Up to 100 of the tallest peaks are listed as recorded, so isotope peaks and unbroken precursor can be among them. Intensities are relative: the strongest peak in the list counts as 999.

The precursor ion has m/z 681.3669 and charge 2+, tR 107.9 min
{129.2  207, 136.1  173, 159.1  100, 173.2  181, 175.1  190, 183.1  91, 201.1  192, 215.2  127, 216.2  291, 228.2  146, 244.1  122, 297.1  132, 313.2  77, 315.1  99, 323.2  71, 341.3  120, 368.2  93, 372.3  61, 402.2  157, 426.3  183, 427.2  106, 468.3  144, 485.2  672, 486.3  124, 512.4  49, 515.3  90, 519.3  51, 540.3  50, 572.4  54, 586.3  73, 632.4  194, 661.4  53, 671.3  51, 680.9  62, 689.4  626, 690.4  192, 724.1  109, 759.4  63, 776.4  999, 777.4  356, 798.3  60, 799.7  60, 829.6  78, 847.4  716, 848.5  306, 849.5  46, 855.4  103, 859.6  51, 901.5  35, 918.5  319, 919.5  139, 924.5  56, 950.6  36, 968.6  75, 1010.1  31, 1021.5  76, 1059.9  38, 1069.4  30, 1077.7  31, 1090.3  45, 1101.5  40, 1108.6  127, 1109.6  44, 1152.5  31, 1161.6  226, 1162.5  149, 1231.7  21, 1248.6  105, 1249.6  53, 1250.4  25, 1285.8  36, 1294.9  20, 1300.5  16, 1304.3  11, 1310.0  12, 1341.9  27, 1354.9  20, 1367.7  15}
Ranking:
  ARRTTSSSGVSPR (very high)
PTMs: none; Molecular formula: C53H96N22O20; Calculated monoisotopic mass: 1360.7171 Da; Precursor mass error: +1.6 ppm; Protein match: Isoform 2 of DDB1- and CUL4-associated factor 10 (DCAF10, Q5QP82-2); Location: 344-356
Identified fragments: y8 776.4; b8 847.4; b4 485.2; y7 689.4; y8 M+1 777.4; b8 M+1 848.5; y7 M+1 690.4; y1 175.1; b2 228.2; b4-NH3 468.3; b4 M+1 486.3; y5 515.3; b8-H2O 829.6; b5 586.3; y8-NH3 759.4; y7-H2O 671.3

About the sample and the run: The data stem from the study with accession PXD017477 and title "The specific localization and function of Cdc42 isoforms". This sample is of Homo sapiens origin. Sample conditions: strain: HEK; material: cell lysate; extract: GFP-Trap immunoprecipitation, on-bead trypsin/LysC digest; time: 2 days after transfection. Cleavage enzyme: trypsin. The measurements used Orbitrap Fusion as the mass spectrometer and HCD for fragmentation. The fragment scans are low resolution (about ±0.5 m/z).